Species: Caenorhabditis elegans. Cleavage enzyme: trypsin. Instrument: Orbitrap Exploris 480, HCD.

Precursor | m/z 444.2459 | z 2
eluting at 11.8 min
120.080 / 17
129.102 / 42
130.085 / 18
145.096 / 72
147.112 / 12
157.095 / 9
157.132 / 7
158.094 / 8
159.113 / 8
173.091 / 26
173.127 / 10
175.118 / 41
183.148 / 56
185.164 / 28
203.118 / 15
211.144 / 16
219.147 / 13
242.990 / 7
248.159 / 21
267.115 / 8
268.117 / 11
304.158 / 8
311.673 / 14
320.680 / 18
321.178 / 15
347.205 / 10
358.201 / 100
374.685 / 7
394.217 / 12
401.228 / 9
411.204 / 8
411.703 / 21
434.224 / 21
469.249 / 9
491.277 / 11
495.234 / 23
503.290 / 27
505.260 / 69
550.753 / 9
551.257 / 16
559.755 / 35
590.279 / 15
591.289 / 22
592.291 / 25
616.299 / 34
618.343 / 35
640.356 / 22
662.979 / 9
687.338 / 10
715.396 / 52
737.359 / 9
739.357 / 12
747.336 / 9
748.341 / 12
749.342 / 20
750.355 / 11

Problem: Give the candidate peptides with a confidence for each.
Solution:
1. TAPIAGETK - 99%

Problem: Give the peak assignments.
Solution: y1-H2O = 129.102 | y1-NH3 = 130.085 | a2 = 145.096 | y1 = 147.112 | b2 = 173.091 | y2 = 248.159 | y7^2 = 358.201 | y4 = 434.224 | y5 = 505.260 | y6 = 618.343 | y7 = 715.396

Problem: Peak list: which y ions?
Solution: y1, y2, y4, y5, y6 and y7.